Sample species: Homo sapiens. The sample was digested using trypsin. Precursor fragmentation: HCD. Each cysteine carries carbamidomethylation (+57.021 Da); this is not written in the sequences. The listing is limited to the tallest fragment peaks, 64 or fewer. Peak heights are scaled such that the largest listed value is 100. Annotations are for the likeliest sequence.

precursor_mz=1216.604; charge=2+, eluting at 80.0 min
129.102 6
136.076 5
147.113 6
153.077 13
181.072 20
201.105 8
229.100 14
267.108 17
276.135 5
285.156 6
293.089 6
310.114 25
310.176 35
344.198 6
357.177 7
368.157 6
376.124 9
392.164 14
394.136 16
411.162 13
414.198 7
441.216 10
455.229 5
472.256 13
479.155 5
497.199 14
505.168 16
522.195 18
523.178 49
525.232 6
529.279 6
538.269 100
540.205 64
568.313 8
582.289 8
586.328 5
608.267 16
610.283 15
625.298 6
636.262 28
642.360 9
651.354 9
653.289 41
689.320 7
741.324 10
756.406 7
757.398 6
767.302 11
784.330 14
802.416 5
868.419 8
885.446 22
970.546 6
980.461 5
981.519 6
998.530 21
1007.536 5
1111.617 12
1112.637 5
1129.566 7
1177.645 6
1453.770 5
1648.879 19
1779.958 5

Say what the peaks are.
- 147.113: y1
- 310.176: y2
- 441.216: y3
- 538.269: y4
- 651.354: y5
- 1648.879: y14
- 181.072: b1
- 310.114: b2
- 411.162: b3
- 540.205: b4
- 653.289: b5
- 784.330: b6
- 129.102: y1-H2O
- 522.195: b4-H2O
- 153.077: a1
- 625.298: a5
- 201.105: internal-MP-CO
- 229.100: internal-MP
- 276.135: internal-FQ
- 285.156: internal-GLN
- 344.198: internal-PVF
- 357.177: internal-LNE
- 392.164: internal-PMY
- 414.198: internal-GLNE
- 472.256: internal-PVFQ
- 529.279: internal-PVFQG
- 642.360: internal-PVFQGL
- 136.076: imm Y

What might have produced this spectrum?
(+43.01)-HETEIMPVFQGLNELIPMYK
Confidence: 99%

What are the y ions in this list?
y1, y2, y3, y4, y5 and y14.

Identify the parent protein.
Endoplasmic reticulum aminopeptidase 1 (ERAP1, Q9NZ08), residues 666 to 685.

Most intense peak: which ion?
m/z 538.269 represents y4, namely the last 4 residues (PMYK), charge 1+.

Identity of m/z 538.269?
The ion at m/z 538.269 is y4, corresponding to the last 4 residues (PMYK), charge 1+.